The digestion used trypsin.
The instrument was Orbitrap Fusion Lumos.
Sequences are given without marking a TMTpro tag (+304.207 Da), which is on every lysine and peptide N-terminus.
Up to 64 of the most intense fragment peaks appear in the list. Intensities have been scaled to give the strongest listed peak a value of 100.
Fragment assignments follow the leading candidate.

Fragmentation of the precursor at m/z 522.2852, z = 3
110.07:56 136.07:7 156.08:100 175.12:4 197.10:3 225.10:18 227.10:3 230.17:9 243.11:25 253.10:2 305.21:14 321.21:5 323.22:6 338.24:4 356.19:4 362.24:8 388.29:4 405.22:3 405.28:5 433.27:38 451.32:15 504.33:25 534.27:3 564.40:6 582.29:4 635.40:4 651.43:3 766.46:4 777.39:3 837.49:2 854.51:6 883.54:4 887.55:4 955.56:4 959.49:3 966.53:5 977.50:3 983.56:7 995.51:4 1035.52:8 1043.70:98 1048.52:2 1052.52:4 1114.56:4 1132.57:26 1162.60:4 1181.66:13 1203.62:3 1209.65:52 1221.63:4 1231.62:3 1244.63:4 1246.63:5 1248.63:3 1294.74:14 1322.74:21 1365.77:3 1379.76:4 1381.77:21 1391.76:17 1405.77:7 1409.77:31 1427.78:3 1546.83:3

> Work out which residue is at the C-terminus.
The residue is histidine (H).

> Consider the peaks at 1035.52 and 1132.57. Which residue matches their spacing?
The spacing of 97.05 matches proline (P), whose residue mass is 97.05.

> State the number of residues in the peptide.
12 residues long.

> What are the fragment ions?
156.08	y1
243.11	y2
356.19	y3
582.29	y5
1035.52	y9
1132.57	y10
1203.62	y11
362.24	b1
433.27	b2
854.51	b6
983.56	b7
1209.65	b9
1322.74	b10
1409.77	b11
225.10	y2-H2O
1114.56	y10-H2O
837.49	b6-NH3
966.53	b7-NH3
1391.76	b11-H2O
405.28	a2
955.56	a7
1181.66	a9
1294.74	a10
1381.77	a11
227.10	internal EP
110.07	H immonium
305.21	whole tag

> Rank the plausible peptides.
GAPPAREPELSH
Posterior probability: 0.99
Lower-ranked matches: -

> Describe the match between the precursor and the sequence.
m/z (calc) = 522.2849; error = +0.5 ppm.

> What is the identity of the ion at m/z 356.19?
That's y3 at m/z 356.19, in other words the last 3 residues (LSH), charge 1+.

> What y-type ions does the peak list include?
y1, y2, y3, y5, y9, y10 and y11.